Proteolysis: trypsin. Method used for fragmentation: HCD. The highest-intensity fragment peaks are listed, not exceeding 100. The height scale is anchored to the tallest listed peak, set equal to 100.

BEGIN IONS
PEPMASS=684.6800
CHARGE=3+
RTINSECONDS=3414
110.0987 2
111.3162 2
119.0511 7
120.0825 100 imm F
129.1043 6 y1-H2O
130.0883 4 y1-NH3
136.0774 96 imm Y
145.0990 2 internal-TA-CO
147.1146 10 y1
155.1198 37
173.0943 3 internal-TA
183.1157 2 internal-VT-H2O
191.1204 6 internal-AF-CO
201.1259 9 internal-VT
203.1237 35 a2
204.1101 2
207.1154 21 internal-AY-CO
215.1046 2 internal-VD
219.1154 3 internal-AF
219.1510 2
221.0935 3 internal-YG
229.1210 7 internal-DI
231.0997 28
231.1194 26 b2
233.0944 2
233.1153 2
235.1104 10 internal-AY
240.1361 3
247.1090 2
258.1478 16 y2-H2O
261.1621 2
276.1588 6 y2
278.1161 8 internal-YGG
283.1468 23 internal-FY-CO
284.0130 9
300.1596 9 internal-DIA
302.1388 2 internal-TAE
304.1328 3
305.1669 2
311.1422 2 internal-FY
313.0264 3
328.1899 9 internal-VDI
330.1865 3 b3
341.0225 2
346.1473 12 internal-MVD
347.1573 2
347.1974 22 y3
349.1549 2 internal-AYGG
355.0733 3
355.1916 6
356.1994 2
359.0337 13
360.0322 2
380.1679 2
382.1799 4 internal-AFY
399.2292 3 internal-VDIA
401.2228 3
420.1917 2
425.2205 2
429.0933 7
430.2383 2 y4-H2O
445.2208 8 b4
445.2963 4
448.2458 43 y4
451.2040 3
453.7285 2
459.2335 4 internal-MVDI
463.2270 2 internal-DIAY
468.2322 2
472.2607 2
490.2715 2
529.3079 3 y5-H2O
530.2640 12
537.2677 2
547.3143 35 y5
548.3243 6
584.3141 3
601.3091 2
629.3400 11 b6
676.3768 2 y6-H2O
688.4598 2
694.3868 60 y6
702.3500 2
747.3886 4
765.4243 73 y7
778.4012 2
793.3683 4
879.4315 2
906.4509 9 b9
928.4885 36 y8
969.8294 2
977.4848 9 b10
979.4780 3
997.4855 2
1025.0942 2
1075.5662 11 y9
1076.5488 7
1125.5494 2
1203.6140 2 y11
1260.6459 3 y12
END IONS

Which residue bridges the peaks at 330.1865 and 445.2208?
The difference is 115.0343, which corresponds to aspartate (D), residue mass 115.0269.

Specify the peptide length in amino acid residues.
It contains 19 residues.

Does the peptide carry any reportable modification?
Modifications to report: none.

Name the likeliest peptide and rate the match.
VMVDIAYGGAFYAFVTAEK 0.99

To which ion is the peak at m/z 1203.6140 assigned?
The ion observed at m/z 1203.6140 is y11. It represents the last 11 residues (GAFYAFVTAEK), charge 1+.

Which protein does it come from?
Trans-3-hydroxy-L-proline dehydratase (L3HYPDH, Q96EM0), residues 181 to 199.